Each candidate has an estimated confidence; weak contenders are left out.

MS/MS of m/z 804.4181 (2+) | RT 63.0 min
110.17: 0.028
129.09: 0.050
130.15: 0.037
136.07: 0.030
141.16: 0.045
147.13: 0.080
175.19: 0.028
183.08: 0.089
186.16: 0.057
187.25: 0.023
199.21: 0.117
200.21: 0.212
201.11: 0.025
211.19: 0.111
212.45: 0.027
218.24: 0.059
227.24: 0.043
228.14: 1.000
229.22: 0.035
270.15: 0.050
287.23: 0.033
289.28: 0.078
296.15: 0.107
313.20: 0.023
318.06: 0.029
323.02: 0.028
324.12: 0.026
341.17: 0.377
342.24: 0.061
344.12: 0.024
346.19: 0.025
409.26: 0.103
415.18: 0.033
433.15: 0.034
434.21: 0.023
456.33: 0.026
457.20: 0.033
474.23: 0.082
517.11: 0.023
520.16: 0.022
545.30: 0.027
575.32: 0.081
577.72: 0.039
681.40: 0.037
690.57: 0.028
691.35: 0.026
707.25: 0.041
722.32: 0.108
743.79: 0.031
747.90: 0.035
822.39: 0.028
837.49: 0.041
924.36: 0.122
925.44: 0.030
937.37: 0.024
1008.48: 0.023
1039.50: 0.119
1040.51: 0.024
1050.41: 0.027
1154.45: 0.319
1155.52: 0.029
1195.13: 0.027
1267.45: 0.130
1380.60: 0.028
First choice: INLLDDSDFTK[Carbamidomethyl]AAK (medium)
Precursor neutral mass: 1606.822 Da
What each peak is: y1 (147.13), y2 (218.24), y3 (289.28), y4 (474.23), y5 (575.32), y6 (722.32), y7 (837.49), y8 (924.36), y9 (1039.50), y10 (1154.45), y10++ (577.72), y11 (1267.45), y12 (1380.60), y13++ (747.90), b2 (228.14), b3 (341.17), y1-H2O (129.09), y4-H2O (456.33), y4-NH3 (457.20), b2-NH3 (211.19), b3-H2O (323.02), a3 (313.20), a2 or y2-H2O (200.21), y8 isotope (925.44), y9 isotope (1040.51), y10 isotope (1155.52)

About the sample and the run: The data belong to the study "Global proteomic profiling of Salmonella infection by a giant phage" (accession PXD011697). Biological source: Salmonella phage SPN3US. Experimental condition: material: cells; medium: M9CA medium with glucose. The protease here was trypsin. Instrument used: Orbitrap Fusion Lumos. The fragment scans are low resolution (about ±0.5 m/z).